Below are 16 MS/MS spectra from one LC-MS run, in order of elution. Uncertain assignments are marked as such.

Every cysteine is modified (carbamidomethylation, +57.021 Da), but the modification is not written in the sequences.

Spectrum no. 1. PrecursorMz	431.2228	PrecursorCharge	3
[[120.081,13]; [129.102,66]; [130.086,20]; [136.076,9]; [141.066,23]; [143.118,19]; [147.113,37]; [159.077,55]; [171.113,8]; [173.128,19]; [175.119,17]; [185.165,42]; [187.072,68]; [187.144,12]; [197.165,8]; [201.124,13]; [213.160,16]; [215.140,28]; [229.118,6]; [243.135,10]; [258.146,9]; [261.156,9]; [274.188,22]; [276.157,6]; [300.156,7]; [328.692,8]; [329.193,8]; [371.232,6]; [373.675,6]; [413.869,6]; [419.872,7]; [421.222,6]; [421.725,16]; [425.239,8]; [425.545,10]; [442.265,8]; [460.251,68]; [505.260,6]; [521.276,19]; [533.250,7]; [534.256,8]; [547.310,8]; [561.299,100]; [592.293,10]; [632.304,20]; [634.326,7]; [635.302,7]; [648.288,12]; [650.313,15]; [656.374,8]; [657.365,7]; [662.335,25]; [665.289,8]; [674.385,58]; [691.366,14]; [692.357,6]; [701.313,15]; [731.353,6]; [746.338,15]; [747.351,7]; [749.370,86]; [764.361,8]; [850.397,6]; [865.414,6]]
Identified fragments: 129.10: y1-H2O, 147.11: y1, 130.09: y1-NH3, 746.34: y6-NH3, 120.08: imm. F, 425.55: precursor-NH3+++, 258.15: y2-H2O, 442.27: b4, 534.26: y4-H2O, 425.24: b4-NH3, 635.30: y5, 657.37: b6, 371.23: b3, 276.16: y2, 850.40: y7, 373.68: y6-NH3++
Putative peptide: KIEASQT[-18.0106]EFEK (0.30); KIEASQTE[-18.0106]FEK (0.10)
Positional isomers that this scan does not fully resolve.

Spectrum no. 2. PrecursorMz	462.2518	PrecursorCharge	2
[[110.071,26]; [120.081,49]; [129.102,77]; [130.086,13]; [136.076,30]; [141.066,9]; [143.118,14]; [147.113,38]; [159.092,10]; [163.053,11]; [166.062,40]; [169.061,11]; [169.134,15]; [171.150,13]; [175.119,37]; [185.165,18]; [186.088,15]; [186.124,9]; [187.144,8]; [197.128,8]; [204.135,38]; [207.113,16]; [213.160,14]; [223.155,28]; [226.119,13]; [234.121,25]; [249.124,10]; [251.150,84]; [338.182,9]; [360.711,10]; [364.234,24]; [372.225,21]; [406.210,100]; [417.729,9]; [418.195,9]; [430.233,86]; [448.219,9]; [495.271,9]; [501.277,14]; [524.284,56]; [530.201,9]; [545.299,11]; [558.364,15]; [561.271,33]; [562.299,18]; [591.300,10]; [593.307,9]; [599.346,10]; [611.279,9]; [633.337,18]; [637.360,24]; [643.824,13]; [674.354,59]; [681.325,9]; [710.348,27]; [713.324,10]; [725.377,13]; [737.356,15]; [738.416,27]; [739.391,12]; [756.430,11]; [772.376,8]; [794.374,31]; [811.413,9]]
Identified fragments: 524.28: y4, 175.12: y1, 136.08: imm. Y, 738.42: y6, 186.09: b2, 169.06: b2-NH3, 417.73: y7-H2O++, 338.18: y2
Putative peptide: ANTLSVYR (0.75)

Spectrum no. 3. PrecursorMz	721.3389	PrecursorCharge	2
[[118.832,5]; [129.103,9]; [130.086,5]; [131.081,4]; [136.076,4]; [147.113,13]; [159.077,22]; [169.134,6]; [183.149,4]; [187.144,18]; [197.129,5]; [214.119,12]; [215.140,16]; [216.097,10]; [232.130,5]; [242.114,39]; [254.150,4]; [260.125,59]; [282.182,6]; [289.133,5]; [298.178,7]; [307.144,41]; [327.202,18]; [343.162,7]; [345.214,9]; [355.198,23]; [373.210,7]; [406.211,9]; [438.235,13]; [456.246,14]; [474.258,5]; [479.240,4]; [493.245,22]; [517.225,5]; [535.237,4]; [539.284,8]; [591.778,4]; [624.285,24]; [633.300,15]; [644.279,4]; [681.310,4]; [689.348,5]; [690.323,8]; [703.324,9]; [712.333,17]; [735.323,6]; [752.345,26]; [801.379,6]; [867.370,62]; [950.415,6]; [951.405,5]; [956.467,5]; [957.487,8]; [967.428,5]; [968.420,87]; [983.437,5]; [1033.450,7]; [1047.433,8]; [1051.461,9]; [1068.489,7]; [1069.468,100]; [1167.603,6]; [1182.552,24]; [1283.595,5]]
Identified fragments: 1069.47: y9, 968.42: y8, 867.37: y7, 260.13: b3, 307.14: y2, 242.11: b3-H2O, 752.35: y6, 624.29: y5, 1182.55: y10, 355.20: b4-H2O, 493.25: y4, 159.08: b2, 187.14: int. TL-CO, 712.33: precursor-H2O++, 215.14: int. TL, 633.30: y11-H2O++, 456.25: b5-H2O, 147.11: y1, 406.21: y3, 1051.46: y9-H2O, 345.21: a4, 129.10: y1-H2O, 373.21: b4, 735.32: y6-NH3, 950.42: y8-H2O, 197.13: int. TL-H2O, 474.26: b5, 232.13: a3, 1283.60: y11, 289.13: y2-H2O, 130.09: y1-NH3, 591.78: y10++, 535.24: y9++, 131.08: a2
Putative peptide: TGTLTTN[+0.9840]QMSVCK (0.99)

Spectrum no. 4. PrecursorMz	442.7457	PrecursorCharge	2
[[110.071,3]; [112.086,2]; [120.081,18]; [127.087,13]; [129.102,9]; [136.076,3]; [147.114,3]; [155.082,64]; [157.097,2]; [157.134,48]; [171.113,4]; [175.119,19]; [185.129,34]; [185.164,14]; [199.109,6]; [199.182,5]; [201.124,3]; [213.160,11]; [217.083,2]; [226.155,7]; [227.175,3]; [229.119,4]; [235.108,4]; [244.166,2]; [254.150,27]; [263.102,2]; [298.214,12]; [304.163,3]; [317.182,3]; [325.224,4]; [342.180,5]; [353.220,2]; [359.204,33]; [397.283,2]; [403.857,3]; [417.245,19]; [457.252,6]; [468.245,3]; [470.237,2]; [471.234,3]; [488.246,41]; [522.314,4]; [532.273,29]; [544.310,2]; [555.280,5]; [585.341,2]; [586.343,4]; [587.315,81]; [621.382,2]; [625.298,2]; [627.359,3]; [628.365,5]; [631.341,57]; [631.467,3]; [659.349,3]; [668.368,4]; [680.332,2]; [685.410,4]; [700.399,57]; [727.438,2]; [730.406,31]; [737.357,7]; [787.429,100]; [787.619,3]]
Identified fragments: 787.43: y7, 155.08: b2, 631.34: y5, 730.41: y6, 532.27: y4, 254.15: b3, 175.12: y1, 417.25: y3, 127.09: a2, 129.10: int. GV-CO, 226.16: a3, 229.12: int. DL, 325.22: a4, 468.25: b5, 304.16: y2, 201.12: int. DL-CO, 353.22: b4, 112.09: imm. R-NH3, 157.10: int. GV
Putative peptide: PGVVDLER (0.99)

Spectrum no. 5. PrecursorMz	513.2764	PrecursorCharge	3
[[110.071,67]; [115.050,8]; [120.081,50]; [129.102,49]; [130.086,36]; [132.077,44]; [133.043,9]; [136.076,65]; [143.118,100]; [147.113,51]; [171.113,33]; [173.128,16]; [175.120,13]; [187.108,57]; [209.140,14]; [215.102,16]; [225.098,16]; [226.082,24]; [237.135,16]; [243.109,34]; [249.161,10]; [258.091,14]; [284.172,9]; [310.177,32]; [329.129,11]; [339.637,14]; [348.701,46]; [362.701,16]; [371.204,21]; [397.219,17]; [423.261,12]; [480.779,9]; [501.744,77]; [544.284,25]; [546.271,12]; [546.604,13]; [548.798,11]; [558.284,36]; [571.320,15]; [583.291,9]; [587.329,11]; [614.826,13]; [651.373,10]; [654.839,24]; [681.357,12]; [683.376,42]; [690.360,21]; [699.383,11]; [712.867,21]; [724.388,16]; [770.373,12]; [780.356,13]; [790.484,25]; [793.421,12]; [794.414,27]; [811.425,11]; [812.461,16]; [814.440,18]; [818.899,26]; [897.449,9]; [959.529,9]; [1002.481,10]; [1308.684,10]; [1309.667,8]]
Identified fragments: 501.74: b8++, 110.07: imm. H, 136.08: imm. Y, 147.11: y1, 129.10: y1-H2O, 558.28: b9++, 130.09: y1-NH3, 310.18: y2, 544.28: y9-H2O++, 712.87: y11++, 814.44: y6, 724.39: b6, 362.70: b6++, 614.83: b10++, 423.26: y3, 587.33: b5, 651.37: y5, 249.16: a2, 1002.48: b8
Putative peptide: LYRPGHYDILYK (0.99)

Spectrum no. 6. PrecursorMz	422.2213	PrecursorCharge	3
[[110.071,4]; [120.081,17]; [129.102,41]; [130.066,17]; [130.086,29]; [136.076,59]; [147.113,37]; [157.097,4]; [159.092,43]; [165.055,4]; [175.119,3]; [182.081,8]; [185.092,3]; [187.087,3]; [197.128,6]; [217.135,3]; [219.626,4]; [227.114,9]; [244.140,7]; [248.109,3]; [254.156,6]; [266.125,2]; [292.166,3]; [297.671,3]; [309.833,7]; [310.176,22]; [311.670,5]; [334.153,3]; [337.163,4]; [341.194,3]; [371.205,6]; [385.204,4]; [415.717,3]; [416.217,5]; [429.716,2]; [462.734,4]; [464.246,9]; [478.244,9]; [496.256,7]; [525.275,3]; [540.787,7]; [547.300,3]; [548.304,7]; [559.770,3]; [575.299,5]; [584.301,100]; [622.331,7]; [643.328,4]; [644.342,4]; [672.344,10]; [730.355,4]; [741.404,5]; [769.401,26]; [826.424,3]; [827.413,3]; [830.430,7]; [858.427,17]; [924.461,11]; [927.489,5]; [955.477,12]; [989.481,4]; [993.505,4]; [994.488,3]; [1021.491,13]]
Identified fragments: 584.30: y9++, 136.08: imm. Y, 159.09: imm. W, 129.10: y1-H2O, 147.11: y1, 130.09: y1-NH3, 769.40: b7, 310.18: y2, 120.08: imm. F, 955.48: b8, 924.46: y7, 478.24: b8++, 540.79: y8++, 622.33: b6, 244.14: int. SR, 496.26: y3, 575.30: y9-H2O++, 927.49: a8, 416.22: precursor-H2O+++, 741.40: a7, 311.67: b6++, 219.63: b4++, 157.10: a2, 385.20: b7++, 462.73: y7++, 643.33: y4, 730.36: y5, 292.17: y2-H2O, 341.19: b3, 827.41: y6, 559.77: b9++, 185.09: b2, 334.15: int. FW
Putative peptide: PSRPPSFWYK (0.99)

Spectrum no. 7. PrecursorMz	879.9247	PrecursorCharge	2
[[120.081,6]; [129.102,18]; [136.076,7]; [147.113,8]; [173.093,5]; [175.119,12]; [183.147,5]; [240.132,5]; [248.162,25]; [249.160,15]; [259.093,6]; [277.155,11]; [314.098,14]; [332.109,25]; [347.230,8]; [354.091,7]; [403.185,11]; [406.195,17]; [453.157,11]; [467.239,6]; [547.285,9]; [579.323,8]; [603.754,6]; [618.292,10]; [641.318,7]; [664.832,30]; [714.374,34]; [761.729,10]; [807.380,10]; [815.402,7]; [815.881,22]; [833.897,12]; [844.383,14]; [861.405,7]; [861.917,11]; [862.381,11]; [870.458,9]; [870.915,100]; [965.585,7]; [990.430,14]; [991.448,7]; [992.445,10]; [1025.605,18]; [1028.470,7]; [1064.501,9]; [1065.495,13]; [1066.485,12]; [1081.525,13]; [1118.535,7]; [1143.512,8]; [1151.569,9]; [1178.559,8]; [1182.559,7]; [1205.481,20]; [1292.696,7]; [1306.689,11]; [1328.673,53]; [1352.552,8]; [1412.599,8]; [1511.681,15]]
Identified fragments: 870.92: precursor-H2O++, 1328.67: y11, 714.37: y12++, 664.83: y11++, 332.11: b3, 248.16: y2, 129.10: y1-H2O, 1511.68: b13, 314.10: b3-H2O, 990.43: y8, 1412.60: b12, 347.23: y3, 147.11: y1, 1118.54: y9, 815.40: y14++, 641.32: b6, 120.08: imm. F
Putative peptide: ESDVPLKSEEFEVTK with a sodium ion in place of a proton (+21.982 Da); the site is not settled (0.90)

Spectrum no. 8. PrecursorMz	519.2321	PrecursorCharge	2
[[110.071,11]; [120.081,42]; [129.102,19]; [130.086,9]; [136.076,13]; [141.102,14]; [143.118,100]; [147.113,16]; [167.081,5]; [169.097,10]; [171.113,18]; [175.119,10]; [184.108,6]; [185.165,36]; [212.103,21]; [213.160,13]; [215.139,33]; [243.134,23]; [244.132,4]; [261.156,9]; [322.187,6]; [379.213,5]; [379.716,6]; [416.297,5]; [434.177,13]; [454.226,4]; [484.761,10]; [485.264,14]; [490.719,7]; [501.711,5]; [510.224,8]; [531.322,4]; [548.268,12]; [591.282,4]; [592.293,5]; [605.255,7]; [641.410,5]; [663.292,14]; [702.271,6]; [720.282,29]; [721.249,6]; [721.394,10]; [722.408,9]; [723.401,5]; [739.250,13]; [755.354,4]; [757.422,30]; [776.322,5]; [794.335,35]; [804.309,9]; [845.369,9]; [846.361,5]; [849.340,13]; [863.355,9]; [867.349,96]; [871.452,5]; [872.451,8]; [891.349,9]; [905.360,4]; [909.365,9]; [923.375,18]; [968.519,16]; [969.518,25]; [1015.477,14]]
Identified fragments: 143.12: a2, 867.35: y7, 120.08: imm. F, 720.28: y6, 129.10: y1-H2O, 171.11: b2, 147.11: y1, 849.34: y7-H2O, 136.08: imm. Y, 434.18: y7++, 863.36: a8, 130.09: y1-NH3, 891.35: b8, 804.31: b7, 510.22: precursor-H2O++, 490.72: y8++, 702.27: y6-H2O, 776.32: a7, 454.23: y4
Putative peptide: GLFDEYGSK with a sodium ion in place of a proton (+21.982 Da); the site is not settled (0.90)

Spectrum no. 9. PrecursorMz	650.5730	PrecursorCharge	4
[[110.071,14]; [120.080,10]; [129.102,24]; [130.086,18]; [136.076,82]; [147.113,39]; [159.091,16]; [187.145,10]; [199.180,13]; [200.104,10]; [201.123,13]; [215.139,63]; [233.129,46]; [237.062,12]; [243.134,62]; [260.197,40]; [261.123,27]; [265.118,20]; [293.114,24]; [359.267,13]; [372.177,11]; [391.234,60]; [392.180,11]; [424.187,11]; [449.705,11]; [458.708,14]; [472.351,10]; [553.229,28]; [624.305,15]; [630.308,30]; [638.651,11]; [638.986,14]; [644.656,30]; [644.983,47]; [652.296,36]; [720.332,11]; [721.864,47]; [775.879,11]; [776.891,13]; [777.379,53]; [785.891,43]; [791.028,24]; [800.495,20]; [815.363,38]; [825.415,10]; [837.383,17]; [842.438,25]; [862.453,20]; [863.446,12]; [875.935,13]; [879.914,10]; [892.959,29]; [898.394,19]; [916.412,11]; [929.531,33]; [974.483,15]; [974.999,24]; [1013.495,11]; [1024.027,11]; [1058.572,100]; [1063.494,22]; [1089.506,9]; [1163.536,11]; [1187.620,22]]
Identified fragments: 136.08: imm. Y, 215.14: int. TI, 391.23: y3, 777.38: y14-NH3++, 721.86: y13++, 233.13: a2, 785.89: y14++, 147.11: y1, 815.36: b6, 652.30: b5, 892.96: y16++, 553.23: b4, 261.12: b2, 842.44: y15++, 293.11: int. YE, 129.10: y1-H2O, 265.12: int. YT, 862.45: y7, 898.39: b7-H2O, 130.09: y1-NH3, 974.48: y17++, 624.31: a5, 110.07: imm. H, 776.89: y14-H2O++, 1024.03: y18++, 916.41: b7, 392.18: int. YEV, 424.19: b3, 187.15: int. TI-CO, 120.08: imm. F
Putative peptide: PYYEVYTIQGNSHGKPCTIPFK (0.99)

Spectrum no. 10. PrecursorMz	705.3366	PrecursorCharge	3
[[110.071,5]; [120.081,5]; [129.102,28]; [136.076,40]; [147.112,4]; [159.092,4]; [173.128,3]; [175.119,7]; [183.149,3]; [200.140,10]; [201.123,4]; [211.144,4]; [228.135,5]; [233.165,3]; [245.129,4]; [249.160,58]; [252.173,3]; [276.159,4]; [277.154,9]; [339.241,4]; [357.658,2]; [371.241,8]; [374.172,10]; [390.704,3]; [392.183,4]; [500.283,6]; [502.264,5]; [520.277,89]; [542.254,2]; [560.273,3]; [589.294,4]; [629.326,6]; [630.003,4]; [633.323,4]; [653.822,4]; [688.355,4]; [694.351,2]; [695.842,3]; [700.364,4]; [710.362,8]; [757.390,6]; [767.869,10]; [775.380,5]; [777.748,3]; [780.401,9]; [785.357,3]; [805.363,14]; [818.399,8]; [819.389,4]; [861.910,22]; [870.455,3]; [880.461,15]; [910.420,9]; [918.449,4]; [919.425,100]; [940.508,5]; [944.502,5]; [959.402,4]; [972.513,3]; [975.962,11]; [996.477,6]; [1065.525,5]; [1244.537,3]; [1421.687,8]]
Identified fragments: 919.43: y16++, 249.16: a2, 136.08: imm. Y, 861.91: y15++, 975.96: y17++, 767.87: y13++, 374.17: b3-H2O, 277.15: b2, 910.42: y16-H2O++, 818.40: y14++, 710.36: y12++, 371.24: y3, 175.12: y1, 500.28: y4, 757.39: y6, 629.33: y5, 392.18: b3, 653.82: y11++, 959.40: b8, 870.46: y7, 1244.54: b11
Putative peptide: YIDSTDLEPSTLQEEPVR with a sodium ion in place of a proton (+21.982 Da) (unlocalised) (0.90)

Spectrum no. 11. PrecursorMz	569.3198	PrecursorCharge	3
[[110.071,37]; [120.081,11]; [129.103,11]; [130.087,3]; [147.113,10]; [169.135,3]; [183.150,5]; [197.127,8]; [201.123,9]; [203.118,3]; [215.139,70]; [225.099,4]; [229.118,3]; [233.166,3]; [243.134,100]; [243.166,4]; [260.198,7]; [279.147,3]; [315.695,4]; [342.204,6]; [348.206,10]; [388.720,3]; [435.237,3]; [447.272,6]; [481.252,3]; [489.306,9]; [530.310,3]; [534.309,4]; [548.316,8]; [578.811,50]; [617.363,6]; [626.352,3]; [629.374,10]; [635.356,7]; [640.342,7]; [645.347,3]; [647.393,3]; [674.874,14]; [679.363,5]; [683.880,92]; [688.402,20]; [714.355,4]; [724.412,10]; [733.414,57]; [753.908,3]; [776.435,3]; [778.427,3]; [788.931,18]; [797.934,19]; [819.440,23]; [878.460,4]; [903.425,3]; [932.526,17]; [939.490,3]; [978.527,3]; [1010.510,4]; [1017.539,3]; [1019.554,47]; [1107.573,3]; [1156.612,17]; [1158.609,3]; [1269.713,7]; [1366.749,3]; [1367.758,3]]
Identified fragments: no assignments
Putative peptide: no confident match

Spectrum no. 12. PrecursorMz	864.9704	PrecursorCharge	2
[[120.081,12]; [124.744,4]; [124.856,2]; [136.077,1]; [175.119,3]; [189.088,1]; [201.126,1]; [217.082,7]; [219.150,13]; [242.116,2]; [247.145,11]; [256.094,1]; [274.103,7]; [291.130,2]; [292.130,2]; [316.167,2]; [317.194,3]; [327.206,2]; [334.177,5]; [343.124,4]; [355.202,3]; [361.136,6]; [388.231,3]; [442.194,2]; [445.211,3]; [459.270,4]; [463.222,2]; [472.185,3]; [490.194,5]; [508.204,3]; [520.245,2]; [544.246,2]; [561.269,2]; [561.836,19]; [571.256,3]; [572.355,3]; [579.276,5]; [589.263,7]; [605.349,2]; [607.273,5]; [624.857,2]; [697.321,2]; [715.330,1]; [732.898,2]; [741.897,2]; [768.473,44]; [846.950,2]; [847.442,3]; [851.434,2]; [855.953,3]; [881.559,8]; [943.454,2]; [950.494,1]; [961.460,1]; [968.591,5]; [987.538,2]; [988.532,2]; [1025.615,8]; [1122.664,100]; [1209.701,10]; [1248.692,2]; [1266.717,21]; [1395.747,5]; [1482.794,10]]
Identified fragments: 1122.66: y12, 768.47: y8, 1266.72: y14, 561.84: y12++, 219.15: a2, 120.08: imm. F, 247.15: b2, 1209.70: y13, 1482.79: y16, 881.56: y9, 1025.62: y11, 217.08: int. SE, 274.10: int. SEG, 589.26: b6-H2O, 361.14: int. SEGS, 1395.75: y15, 968.59: y10, 334.18: b3, 579.28: a6, 607.27: b6, 459.27: y5, 175.12: y1, 388.23: y4, 572.36: y6, 445.21: b4-H2O, 317.19: y3, 316.17: b3-H2O, 242.12: int. GSP, 624.86: y14-H2O++, 463.22: b4, 732.90: y16-H2O++, 943.45: b10-H2O, 605.35: y13++, 327.21: int. LAAA, 741.90: y16++, 520.25: b5, 256.09: int. SEG-H2O, 961.46: b10, 201.13: int. SL, 189.09: int. SE-CO
Putative peptide: FVSEGSPGSLPVLAAAAR (0.99)

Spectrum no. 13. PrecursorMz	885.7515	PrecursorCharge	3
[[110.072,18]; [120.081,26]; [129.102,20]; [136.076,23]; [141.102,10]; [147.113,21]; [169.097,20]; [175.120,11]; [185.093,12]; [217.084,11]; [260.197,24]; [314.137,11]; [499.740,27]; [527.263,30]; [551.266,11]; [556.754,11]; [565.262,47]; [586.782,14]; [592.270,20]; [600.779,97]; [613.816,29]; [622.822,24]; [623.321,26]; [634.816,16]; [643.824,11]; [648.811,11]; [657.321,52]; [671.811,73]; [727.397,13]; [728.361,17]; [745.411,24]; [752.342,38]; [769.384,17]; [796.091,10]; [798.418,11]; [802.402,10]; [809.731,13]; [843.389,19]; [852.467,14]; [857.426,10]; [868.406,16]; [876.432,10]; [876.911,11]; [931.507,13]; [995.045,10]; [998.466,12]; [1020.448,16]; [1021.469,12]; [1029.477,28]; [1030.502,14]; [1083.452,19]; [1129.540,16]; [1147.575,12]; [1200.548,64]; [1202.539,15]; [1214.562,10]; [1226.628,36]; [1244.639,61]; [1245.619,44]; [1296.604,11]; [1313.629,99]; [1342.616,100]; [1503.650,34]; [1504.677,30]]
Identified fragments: 1342.62: y12, 1313.63: b11, 600.78: b10++, 671.81: y12++, 1200.55: b10, 1244.64: y12-H3PO4, 657.32: b11++, 565.26: b9++, 1029.48: y9, 499.74: b8++, 120.08: imm. F, 623.32: y12-H3PO4++ 13C, 260.20: y2, 745.41: y7-H3PO4, 622.82: y12-H3PO4++, 147.11: y1, 129.10: y1-H2O, 592.27: b10-NH3++, 843.39: y7, 110.07: imm. H, 728.36: y13++, 931.51: y9-H3PO4, 185.09: int. PS, 1147.58: y11-H3PO4, 998.47: b8, 314.14: int. PSE, 648.81: b11-NH3++, 217.08: int. SE, 1296.60: b11-NH3
Putative peptide: KHNLFEDNMALPSESVS[+79.9663]SLTDLK (0.50); KHNLFEDNMALPSESVSS[+79.9663]LTDLK (0.25); KHNLFEDNMALPSESVSSLT[+79.9663]DLK (0.10)
Positional isomers that this scan does not fully resolve.

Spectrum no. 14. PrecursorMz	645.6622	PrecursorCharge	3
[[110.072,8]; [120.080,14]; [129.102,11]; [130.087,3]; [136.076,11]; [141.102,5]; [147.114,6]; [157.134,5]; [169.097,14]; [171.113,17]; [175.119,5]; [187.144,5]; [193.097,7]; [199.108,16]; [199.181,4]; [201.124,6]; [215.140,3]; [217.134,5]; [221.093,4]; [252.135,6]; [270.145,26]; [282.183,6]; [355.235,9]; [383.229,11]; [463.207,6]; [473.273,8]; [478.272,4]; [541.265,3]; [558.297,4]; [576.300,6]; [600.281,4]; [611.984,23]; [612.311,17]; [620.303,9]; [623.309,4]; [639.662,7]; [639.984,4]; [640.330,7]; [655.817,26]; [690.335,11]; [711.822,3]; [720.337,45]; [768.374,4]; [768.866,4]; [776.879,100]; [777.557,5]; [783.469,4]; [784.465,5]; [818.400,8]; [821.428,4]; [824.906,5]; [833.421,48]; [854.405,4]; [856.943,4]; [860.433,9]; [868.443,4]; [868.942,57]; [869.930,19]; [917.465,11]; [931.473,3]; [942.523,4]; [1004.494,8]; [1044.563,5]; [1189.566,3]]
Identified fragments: no assignments
Putative peptide: no confident match

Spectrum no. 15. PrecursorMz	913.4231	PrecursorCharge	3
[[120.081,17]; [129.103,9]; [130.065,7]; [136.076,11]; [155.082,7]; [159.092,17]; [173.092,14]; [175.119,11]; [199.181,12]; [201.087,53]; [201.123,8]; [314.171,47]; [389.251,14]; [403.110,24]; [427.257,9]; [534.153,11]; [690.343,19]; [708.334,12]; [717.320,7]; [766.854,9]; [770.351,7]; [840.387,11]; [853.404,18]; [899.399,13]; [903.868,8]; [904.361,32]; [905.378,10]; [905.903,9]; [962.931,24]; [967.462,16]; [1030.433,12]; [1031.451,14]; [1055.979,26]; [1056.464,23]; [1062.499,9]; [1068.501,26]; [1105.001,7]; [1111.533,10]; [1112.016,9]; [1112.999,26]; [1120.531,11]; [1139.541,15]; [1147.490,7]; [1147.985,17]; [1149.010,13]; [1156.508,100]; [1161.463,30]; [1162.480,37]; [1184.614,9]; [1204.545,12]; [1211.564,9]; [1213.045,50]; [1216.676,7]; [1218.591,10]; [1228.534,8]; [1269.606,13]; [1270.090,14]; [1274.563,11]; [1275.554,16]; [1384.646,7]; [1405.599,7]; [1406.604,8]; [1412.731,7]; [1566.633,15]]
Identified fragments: no assignments
Putative peptide: unknown

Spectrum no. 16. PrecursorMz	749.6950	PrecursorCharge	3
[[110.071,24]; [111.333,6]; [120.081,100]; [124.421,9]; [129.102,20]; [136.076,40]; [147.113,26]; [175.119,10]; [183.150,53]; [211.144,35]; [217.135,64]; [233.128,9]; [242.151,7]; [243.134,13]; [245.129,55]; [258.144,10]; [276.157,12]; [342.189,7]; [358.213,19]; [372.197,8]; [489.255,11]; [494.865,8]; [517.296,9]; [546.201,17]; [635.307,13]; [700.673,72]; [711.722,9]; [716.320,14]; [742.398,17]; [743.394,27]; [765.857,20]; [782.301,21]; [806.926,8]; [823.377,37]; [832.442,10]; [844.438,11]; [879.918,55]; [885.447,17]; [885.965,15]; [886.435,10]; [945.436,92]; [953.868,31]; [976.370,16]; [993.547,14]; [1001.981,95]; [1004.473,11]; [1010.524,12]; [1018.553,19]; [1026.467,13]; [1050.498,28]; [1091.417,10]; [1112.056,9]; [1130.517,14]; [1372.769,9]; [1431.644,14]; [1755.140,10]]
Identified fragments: 120.08: imm. F, 1001.98: y16++, 945.44: y15++, 700.67: y17+++, 217.14: a2, 879.92: y14++, 245.13: b2, 183.15: int. PL-CO, 136.08: imm. Y, 823.38: y13++, 211.14: int. PL, 1050.50: y17++, 743.39: y6, 147.11: y1, 765.86: y12++, 129.10: y1-H2O, 358.21: b3, 716.32: y11++, 1431.64: y11, 1130.52: b9, 243.13: int. EL, 276.16: y2, 844.44: y7, 1004.47: y8, 489.26: b4, 258.14: y2-H2O, 517.30: y4, 372.20: y6++, 242.15: int. LQ
Putative peptide: FPLMLDVYELCTPELQEK, carrying a sodium ion in place of a proton (+21.982 Da) at an undetermined site (0.90)

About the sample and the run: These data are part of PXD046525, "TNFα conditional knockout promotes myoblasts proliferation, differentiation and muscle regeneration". Species: Mus musculus. Conditions of this sample: material: primary myoblasts; genotype: floxed control (Tnf flox); time: 2 days differentiation; extract: cytoplasmic protein fraction. Cleavage enzyme: trypsin. Note that the data were acquired on Orbitrap Exploris 480 with HCD fragmentation.